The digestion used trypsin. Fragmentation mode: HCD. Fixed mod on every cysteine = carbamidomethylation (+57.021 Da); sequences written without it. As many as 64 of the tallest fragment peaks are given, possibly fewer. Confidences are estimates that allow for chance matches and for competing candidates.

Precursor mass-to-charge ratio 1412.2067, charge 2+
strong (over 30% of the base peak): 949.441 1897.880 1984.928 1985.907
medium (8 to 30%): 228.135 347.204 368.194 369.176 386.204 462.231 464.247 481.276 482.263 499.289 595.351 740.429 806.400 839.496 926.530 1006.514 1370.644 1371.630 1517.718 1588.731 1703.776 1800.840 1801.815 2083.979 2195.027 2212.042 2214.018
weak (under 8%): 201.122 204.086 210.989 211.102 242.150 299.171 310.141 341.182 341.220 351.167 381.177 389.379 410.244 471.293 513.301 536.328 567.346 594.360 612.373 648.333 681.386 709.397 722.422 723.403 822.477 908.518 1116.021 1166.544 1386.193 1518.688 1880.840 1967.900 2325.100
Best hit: LNASLIQVSPPDAFGFCSLGTSVDTAR
Probability correct: 0.98
Modifications: only the fixed ones; Calculated monoisotopic mass: 2822.3909 Da; Mass error: +2.8 ppm; Explained intensity: 74%; Bonds covered: 19 of 26; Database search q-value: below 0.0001; Precursor neutral mass: 2822.399 Da; Stretches of unproven order: L1-N2, G15-F16, S18-L19, G20-T21, S22-V23, T25-R27
Assignments:
- 1897.880: y18
- 1984.928: y19
- 949.441: y18²⁺
- 347.204: y3
- 1588.731: y15
- 368.194: b4-H2O
- 499.289: b5
- 2083.979: y20
- 1370.644: y13
- 481.276: b5-H2O
- 2212.042: y21
- 806.400: y8
- 386.204: b4
- 1517.718: y14
- 228.135: b2
- 1800.840: y17
- 926.530: b9
- 482.263: b5-NH3
- 1703.776: y16
- 462.231: y4
- 369.176: b4-NH3
- 595.351: b6-NH3
- 740.429: b7
- 2195.027: y21-NH3
- 1006.514: y10
- 839.496: b8
- 299.171: b3
- 648.333: y6
- 1967.900: y19-NH3
- 1880.840: y18-NH3
- 612.373: b6
- 471.293: a5
- 2325.100: y22
- 1166.544: y11
- 242.150: IQ internal
- 822.477: b8-NH3
- 908.518: b9-H2O
- 722.422: b7-H2O
- 723.403: b7-NH3
- 594.360: b6-H2O
- 381.177: PPDA internal
- 341.220: IQV internal
- 310.141: PPD internal
- 201.122: SL internal